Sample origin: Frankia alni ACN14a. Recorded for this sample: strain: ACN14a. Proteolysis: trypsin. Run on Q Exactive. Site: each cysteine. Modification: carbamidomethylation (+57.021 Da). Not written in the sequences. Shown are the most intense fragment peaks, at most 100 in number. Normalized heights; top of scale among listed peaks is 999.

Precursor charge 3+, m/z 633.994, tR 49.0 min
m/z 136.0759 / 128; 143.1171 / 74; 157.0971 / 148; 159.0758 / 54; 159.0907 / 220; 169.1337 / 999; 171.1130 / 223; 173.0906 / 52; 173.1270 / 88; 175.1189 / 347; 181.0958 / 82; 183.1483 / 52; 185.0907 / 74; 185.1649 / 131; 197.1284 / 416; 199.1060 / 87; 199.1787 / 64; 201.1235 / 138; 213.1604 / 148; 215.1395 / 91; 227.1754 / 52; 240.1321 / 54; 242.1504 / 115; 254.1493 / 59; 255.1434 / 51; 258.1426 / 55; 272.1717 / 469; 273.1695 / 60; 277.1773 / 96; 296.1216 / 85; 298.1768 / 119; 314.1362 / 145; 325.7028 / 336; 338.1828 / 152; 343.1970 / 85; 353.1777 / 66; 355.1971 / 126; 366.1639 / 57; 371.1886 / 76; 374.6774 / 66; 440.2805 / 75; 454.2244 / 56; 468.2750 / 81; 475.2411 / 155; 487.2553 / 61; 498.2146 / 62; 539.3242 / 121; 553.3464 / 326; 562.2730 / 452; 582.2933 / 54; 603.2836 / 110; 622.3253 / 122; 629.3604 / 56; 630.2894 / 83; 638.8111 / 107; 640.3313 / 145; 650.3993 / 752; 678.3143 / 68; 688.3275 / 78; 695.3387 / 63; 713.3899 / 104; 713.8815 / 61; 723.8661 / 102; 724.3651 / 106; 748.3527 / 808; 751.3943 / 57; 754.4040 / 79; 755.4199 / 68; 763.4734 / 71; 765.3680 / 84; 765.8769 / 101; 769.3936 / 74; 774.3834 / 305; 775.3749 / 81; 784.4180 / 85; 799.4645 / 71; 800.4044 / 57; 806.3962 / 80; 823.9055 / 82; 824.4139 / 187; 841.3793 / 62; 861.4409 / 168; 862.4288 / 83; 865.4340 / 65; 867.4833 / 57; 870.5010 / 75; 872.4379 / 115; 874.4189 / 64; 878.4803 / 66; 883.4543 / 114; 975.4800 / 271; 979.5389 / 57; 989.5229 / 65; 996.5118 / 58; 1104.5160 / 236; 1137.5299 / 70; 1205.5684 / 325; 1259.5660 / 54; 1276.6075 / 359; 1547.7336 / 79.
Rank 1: GVPVTGIATENIWSHYR, 99%
Calculated mass: 1898.9639 Da | Backbone bonds with an ion: 14 of 16 | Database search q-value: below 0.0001 | Order taken from the database: G1-V2, G6-I7
Peak assignments:
ion	m/z
y1	175.12
y2	338.18
y3	475.24
y4	562.27
y5	748.35
y5++	374.68
y6	861.44
y7	975.48
y8	1104.52
y9	1205.57
y9++	603.28
y10	1276.61
y10++	638.81
y12++	723.87
y13++	774.38
y15++	872.44
b2	157.10
b3	254.15
y5-NH3++	366.16
y10-NH3	1259.57
y10-NH3++	630.29
y13-H2O++	765.37
y13-NH3++	765.88
int VTG-H2O	240.13
int GIA	242.15
int VTG	258.14
int PVT	298.18
int TGIA	343.20
int PVTG	355.20
immonium Y	136.08
immonium W	159.09
y12++ 13C	724.37